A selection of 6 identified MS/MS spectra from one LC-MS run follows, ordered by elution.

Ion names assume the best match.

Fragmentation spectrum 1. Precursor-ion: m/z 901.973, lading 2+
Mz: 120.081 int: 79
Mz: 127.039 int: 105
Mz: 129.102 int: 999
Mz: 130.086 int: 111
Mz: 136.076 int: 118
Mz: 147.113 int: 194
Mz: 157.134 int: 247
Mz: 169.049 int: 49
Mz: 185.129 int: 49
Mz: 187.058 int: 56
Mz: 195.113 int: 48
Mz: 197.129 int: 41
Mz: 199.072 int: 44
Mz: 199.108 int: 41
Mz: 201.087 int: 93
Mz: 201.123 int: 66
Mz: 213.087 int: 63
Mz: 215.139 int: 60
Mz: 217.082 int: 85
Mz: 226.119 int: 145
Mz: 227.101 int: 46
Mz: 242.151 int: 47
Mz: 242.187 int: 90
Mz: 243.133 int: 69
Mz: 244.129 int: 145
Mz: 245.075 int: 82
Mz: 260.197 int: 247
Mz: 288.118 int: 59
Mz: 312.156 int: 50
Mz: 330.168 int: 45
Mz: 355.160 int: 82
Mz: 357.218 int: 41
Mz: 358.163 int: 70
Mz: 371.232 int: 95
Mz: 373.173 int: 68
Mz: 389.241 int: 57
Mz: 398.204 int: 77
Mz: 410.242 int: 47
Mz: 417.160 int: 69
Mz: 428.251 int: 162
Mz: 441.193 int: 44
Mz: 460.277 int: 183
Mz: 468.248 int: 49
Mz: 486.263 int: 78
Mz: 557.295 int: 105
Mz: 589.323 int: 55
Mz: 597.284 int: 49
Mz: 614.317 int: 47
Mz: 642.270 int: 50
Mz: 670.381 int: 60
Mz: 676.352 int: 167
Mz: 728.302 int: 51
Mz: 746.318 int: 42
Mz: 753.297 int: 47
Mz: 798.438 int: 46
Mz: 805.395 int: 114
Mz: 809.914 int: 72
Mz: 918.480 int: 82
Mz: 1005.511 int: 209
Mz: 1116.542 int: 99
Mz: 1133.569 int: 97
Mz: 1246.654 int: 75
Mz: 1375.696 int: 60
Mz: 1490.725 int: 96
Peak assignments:
m/z 147.113: y1
m/z 260.197: y2
m/z 389.241: y3
m/z 460.277: y4
m/z 589.323: y5
m/z 676.352: y6
m/z 805.395: y7
m/z 918.480: y8
m/z 1005.511: y9
m/z 1133.569: y10
m/z 1246.654: y11
m/z 1375.696: y12
m/z 1490.725: y13
m/z 809.914: y14^2
m/z 185.129: b2
m/z 428.251: b4
m/z 557.295: b5
m/z 670.381: b6
m/z 798.438: b7
m/z 129.102: y1-H2O
m/z 130.086: y1-NH3
m/z 242.187: y2-H2O
m/z 371.232: y3-H2O
m/z 1116.542: y10-NH3
m/z 410.242: b4-H2O
m/z 157.134: a2
m/z 199.072: internal ES-H2O
m/z 201.087: internal EA
m/z 201.123: internal SL
m/z 215.139: internal EL-CO
m/z 217.082: internal ES
m/z 242.151: internal LQ
m/z 243.133: internal EL
m/z 244.129: internal KD
m/z 245.075: internal DE
m/z 288.118: internal SEA
m/z 312.156: internal SLE-H2O
m/z 330.168: internal SLE
m/z 355.160: internal KDE-H2O
m/z 358.163: internal DEL
m/z 373.173: internal KDE
m/z 417.160: internal ESEA
Top hit: AIKDELQSLESEAEIK
Conf.: 99%
Chemical formula: C77H131N19O30 | Calculated monoisotopic mass: 1801.9309 Da | Intensity explained: 78% | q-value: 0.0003 | Protein: geranylgeranyl diphosphate synthase (CC77DRAFT_1075893, A0A177DDR1)

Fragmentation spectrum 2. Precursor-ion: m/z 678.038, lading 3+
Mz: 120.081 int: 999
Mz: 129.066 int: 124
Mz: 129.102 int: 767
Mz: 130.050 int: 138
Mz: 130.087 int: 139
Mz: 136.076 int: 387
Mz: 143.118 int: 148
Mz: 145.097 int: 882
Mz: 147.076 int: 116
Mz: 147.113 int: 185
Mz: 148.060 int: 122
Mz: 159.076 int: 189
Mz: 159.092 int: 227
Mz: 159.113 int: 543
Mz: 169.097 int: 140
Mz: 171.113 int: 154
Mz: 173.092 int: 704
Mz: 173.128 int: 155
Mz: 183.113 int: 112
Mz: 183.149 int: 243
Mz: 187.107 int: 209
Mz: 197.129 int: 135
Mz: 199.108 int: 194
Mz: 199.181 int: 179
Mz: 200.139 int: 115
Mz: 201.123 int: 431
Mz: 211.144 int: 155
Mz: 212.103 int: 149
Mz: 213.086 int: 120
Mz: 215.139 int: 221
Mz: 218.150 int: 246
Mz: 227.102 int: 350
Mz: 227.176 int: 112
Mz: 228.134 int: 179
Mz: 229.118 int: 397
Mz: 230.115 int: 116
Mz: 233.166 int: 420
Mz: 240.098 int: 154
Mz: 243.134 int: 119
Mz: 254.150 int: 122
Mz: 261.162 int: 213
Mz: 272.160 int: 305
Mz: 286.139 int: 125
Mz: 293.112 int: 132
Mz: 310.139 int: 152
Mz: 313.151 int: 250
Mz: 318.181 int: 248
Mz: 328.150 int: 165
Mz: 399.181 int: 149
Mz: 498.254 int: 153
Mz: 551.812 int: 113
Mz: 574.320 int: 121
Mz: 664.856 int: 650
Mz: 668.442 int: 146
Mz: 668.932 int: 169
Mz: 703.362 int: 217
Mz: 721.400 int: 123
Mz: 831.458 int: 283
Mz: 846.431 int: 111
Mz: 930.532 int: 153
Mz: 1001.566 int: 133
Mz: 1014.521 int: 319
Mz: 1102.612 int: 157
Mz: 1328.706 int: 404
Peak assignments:
m/z 147.113: y1
m/z 218.150: y2
m/z 574.320: y5
m/z 703.362: y6
m/z 831.458: y7
m/z 930.532: y8
m/z 1001.566: y9
m/z 1102.612: y10
m/z 551.812: y10^2
m/z 1328.706: y12
m/z 664.856: y12^2
m/z 721.400: y13^2
m/z 173.092: b2
m/z 129.102: y1-H2O
m/z 130.087: y1-NH3
m/z 200.139: y2-H2O
m/z 201.123: y2-NH3
m/z 313.151: b4-H2O
m/z 145.097: a2
m/z 212.103: internal ATG-H2O
m/z 230.115: internal ATG
m/z 254.150: internal TGI-H2O
m/z 272.160: internal TGI
m/z 310.139: internal PET-H2O
m/z 318.181: internal GIF
m/z 328.150: internal PET
m/z 498.254: internal PETAV
m/z 120.081: immonium F
Top hit: TATGIFLPETAVKELNEAK
Conf.: 98%
Chemical formula: C91H150N22O30 | Calculated monoisotopic mass: 2031.0888 Da | Intensity explained: 54% | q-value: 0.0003 | Protein: 10 kDa heat shock protein-like protein (AA0117_g31, A0A177DRA4)

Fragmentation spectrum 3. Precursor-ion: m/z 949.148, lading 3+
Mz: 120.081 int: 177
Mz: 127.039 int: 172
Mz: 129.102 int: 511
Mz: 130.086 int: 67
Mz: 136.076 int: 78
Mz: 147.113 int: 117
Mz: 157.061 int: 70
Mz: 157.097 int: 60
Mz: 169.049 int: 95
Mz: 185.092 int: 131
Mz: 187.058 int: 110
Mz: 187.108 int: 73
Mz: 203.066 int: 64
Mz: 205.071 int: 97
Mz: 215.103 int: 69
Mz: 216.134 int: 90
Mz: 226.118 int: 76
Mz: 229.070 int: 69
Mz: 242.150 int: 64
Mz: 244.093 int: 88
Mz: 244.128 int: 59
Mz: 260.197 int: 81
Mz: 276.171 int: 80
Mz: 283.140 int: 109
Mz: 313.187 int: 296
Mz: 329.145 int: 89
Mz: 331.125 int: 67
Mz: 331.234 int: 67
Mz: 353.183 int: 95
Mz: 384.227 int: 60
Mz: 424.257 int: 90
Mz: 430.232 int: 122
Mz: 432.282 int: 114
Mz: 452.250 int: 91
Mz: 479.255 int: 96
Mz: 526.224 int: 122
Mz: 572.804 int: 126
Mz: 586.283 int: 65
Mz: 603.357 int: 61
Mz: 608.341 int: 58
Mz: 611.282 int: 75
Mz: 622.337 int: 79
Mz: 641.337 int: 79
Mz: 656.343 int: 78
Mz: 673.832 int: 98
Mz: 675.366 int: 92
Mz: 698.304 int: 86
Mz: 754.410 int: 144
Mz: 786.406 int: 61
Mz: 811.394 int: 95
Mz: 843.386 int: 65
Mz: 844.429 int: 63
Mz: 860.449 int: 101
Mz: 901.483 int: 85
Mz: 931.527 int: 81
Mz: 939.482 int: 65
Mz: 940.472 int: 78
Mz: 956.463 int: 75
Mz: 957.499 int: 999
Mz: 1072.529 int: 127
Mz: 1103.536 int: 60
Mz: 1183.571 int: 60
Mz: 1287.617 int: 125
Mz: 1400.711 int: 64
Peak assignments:
m/z 147.113: y1
m/z 260.197: y2
m/z 331.234: y3
m/z 432.282: y4
m/z 675.366: y6
m/z 860.449: y8
m/z 957.499: y9
m/z 479.255: y9^2
m/z 1072.529: y10
m/z 1287.617: y12
m/z 1400.711: y13
m/z 203.066: b2
m/z 586.283: b6
m/z 843.386: b8
m/z 956.463: b9
m/z 1103.536: b10
m/z 673.832: b12^2
m/z 129.102: y1-H2O
m/z 130.086: y1-NH3
m/z 786.406: y7-NH3
m/z 939.482: y9-H2O
m/z 940.472: y9-NH3
m/z 698.304: b7-NH3
m/z 157.097: internal PS-CO
m/z 185.092: internal PS
m/z 187.108: internal DV-CO
m/z 215.103: internal DV
m/z 216.134: internal SK
m/z 242.150: internal QI
m/z 244.093: internal QD
m/z 244.128: internal KD
m/z 276.171: internal FK
m/z 283.140: internal PGQ
m/z 313.187: internal PSK
m/z 329.145: internal AEQ
m/z 331.125: internal SQD
m/z 384.227: internal PSKA
m/z 526.224: internal PGQNE
m/z 120.081: immonium F
Top hit: SDPSKAEQIFKDVLSQDPGQNETAIK
Conf.: 99%
Chemical formula: C122H197N33O45 | Calculated monoisotopic mass: 2844.4141 Da | Intensity explained: 69% | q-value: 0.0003 | Protein: PCI-domain-containing protein (AA0117_g4898, A0A177DBN7)

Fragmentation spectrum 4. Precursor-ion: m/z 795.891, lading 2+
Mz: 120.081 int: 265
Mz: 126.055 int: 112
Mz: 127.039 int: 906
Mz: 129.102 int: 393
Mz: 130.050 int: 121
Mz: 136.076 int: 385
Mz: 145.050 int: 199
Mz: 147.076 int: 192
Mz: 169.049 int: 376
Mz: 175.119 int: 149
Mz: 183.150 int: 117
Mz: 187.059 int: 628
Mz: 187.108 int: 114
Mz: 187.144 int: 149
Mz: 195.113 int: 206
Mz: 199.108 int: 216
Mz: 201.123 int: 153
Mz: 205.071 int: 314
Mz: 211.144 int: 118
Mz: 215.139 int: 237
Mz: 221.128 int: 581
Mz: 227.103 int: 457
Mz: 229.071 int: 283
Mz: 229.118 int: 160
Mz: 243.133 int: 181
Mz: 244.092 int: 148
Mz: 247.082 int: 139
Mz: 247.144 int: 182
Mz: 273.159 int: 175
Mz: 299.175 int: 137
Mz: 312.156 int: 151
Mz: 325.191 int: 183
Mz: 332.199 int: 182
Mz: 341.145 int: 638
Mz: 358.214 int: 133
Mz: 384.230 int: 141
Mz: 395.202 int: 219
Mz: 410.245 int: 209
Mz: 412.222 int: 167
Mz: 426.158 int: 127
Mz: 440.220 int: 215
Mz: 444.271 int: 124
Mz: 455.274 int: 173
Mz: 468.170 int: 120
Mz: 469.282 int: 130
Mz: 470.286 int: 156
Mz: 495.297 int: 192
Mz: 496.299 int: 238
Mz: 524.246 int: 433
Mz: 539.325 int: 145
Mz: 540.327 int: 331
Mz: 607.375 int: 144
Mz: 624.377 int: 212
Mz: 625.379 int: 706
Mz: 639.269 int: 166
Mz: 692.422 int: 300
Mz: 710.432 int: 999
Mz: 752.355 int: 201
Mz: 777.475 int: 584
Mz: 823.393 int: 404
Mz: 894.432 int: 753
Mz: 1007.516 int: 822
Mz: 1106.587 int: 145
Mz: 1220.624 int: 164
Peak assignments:
m/z 175.119: y1
m/z 395.202: y3
m/z 524.246: y4
m/z 639.269: y5
m/z 752.355: y6
m/z 823.393: y7
m/z 894.432: y8
m/z 1007.516: y9
m/z 1106.587: y10
m/z 1220.624: y11
m/z 468.170: b5-NH3
m/z 341.145: internal PEN
m/z 136.076: immonium Y
Top hit: GSPENVLAAIDEYGR
Conf.: 99%
Chemical formula: C68H107N19O25 | Calculated monoisotopic mass: 1589.7686 Da | Intensity explained: 26% | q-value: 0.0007 | Protein: catechol O-methyltransferase (AA0117_g11026, A0A177D3M2)

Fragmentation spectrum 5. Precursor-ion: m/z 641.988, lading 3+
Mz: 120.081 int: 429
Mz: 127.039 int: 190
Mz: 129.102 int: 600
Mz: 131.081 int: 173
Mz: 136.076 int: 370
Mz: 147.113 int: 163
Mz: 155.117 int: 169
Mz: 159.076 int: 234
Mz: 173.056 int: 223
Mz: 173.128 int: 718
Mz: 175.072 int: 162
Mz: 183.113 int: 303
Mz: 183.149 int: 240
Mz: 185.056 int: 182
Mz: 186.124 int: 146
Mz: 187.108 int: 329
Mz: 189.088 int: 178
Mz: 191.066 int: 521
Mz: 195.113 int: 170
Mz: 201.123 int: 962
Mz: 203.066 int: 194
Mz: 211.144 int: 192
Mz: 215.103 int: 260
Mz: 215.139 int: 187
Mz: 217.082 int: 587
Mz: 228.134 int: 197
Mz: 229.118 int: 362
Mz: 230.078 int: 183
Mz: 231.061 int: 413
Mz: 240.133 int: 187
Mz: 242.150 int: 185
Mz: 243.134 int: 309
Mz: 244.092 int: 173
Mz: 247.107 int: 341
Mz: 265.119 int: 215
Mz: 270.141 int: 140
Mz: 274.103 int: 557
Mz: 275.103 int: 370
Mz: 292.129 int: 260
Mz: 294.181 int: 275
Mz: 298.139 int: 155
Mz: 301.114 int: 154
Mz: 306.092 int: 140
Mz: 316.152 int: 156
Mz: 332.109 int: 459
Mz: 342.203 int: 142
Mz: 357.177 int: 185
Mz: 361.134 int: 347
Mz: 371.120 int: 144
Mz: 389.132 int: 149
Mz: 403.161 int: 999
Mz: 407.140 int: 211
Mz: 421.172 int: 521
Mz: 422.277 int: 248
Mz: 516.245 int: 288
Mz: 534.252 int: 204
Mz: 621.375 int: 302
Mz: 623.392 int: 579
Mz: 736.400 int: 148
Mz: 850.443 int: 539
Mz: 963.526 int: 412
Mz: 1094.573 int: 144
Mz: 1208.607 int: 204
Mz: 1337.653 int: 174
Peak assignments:
m/z 147.113: y1
m/z 294.181: y2
m/z 422.277: y3
m/z 621.375: y5
m/z 736.400: y6
m/z 850.443: y7
m/z 963.526: y8
m/z 1094.573: y9
m/z 1208.607: y10
m/z 1337.653: y11
m/z 201.123: b2
m/z 129.102: y1-H2O
m/z 183.113: b2-H2O
m/z 173.128: a2
m/z 274.103: internal SAD
m/z 301.114: internal NDA
m/z 357.177: internal IEN
m/z 361.134: internal SSAD
m/z 120.081: immonium F
Top hit: LSSADIENMINDAQKFK
Conf.: 99%
Chemical formula: C82H134N22O29S | Calculated monoisotopic mass: 1922.9408 Da | Intensity explained: 36% | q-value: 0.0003 | Protein: non-chaperonin molecular chaperone ATPase (AA0117_g8627, A0A177DPM7)

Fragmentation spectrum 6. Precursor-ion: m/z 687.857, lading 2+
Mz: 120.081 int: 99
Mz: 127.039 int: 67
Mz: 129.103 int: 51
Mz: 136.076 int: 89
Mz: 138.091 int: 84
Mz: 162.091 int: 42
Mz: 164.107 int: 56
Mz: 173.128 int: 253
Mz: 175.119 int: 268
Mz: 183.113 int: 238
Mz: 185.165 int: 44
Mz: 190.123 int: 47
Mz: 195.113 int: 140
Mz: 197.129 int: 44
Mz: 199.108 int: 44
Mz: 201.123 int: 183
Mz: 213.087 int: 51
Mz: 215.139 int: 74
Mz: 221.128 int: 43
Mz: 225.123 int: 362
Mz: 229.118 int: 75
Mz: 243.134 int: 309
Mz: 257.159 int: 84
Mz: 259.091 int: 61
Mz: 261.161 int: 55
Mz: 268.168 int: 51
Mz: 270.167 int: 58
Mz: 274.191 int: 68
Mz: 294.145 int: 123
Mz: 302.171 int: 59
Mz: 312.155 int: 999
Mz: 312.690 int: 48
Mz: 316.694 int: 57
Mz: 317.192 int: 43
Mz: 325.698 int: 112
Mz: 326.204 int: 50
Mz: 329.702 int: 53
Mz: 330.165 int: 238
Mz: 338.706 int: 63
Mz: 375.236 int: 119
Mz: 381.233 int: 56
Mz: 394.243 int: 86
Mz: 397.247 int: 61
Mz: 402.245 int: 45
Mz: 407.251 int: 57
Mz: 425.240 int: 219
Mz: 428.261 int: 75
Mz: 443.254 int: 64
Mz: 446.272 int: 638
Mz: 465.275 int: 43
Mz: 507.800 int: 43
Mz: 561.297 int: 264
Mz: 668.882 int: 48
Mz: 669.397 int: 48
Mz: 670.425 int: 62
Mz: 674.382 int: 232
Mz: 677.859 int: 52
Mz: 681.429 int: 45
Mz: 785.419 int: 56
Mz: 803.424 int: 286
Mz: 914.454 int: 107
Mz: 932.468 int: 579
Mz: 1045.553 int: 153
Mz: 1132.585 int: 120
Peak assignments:
m/z 175.119: y1
m/z 375.236: y3
m/z 446.272: y4
m/z 561.297: y5
m/z 674.382: y6
m/z 803.424: y7
m/z 932.468: y8
m/z 1045.553: y9
m/z 1132.585: y10
m/z 243.134: b2
m/z 330.165: b3
m/z 443.254: b4
m/z 257.159: y2-NH3
m/z 428.261: y4-H2O
m/z 785.419: y7-H2O
m/z 914.454: y8-H2O
m/z 225.123: b2-H2O
m/z 312.155: b3-H2O
m/z 425.240: b4-H2O
m/z 215.139: a2
m/z 302.171: a3
m/z 173.128: internal LS-CO
m/z 183.113: internal LS-H2O
m/z 201.123: internal LS
m/z 229.118: internal LD
m/z 259.091: internal EE
Top hit: [Acetyl]-SLSIEELDATVR
Conf.: 99%
Chemical formula: C58H99N15O23 | Calculated monoisotopic mass: 1373.7038 Da | Intensity explained: 72% | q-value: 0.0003 | Protein: Exportin-1 (AA0117_g5391, A0A177DGA0)

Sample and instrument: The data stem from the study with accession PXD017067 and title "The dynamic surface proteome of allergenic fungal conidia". Live conidia washed in ammonium bicarbonate, shaved with trypsin for 5 min, filtered and dried; secreted proteins purified by C4 SPE and digested. Nano-RSLC C18 reversed-phase, Q Exactive Plus/HF, positive mode, Top10 DDA with HCD. Conditions of this sample: organism: Alternaria alternata; material: resting conidia. Proteins were digested with trypsin.